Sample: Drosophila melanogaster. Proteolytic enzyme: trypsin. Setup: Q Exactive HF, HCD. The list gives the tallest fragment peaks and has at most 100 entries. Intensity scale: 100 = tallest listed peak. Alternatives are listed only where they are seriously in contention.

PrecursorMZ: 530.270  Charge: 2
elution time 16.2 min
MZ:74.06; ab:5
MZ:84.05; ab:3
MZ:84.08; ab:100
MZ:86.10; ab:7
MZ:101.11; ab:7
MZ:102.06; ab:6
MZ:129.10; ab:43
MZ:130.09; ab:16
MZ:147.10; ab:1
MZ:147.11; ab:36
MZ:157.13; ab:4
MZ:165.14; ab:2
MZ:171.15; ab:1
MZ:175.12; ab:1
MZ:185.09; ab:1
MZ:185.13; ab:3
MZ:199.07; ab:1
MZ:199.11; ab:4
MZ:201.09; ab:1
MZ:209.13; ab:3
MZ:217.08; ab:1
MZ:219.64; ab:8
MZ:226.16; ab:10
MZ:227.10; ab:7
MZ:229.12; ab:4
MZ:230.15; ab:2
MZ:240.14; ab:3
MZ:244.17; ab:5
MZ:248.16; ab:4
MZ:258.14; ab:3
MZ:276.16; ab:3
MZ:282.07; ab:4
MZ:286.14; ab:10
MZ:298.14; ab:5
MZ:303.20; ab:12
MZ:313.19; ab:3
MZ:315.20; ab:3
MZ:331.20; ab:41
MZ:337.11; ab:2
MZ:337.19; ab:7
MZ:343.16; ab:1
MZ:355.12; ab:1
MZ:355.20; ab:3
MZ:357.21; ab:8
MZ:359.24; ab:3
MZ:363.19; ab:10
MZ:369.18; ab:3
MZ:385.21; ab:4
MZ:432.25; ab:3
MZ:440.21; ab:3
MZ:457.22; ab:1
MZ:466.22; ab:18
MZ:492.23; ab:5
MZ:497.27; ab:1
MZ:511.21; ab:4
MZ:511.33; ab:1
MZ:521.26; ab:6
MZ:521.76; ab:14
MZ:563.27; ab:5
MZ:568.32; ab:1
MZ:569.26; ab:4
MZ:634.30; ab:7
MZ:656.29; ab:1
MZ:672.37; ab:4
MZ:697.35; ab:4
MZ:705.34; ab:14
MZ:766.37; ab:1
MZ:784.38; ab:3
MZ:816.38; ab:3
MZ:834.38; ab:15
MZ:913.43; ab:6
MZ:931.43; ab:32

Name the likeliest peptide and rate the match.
{"KPEAAAESEK": "99%"}

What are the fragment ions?
147.11  y1
276.16  y2
363.19  y3
492.23  y4
563.27  y5
634.30  y6
705.34  y7
834.38  y8
931.43  y9
466.22  y9(2+)
226.16  b2
355.20  b3
497.27  b5
697.35  b7
784.38  b8
913.43  b9
129.10  y1-H2O
130.09  y1-NH3
258.14  y2-H2O
816.38  y8-H2O
209.13  b2-NH3
337.19  b3-H2O
240.14  b5-H2O(2+)
766.37  b8-H2O
101.11  a1
521.26  p-H2O(2+)
521.76  p-NH3(2+)
199.07  internal ES-H2O
199.11  internal PE-CO
201.09  internal EA
217.08  internal ES
227.10  internal PE
298.14  internal PEA
343.16  internal EAAA
369.18  internal PEAA
440.21  internal PEAAA
569.26  internal PEAAAE
84.05  immonium E-H2O
84.08  immonium K-NH3
102.06  immonium E

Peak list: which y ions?
y1, y2, y3, y4, y5, y6, y7, y8 and y9.

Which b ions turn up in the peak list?
b2, b3, b5, b7, b8 and b9.

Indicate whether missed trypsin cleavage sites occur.
Missed sites: 0.

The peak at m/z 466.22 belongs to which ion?
The m/z 466.22 peak is y9(2+), meaning the last 9 residues (PEAAAESEK), charge 2+.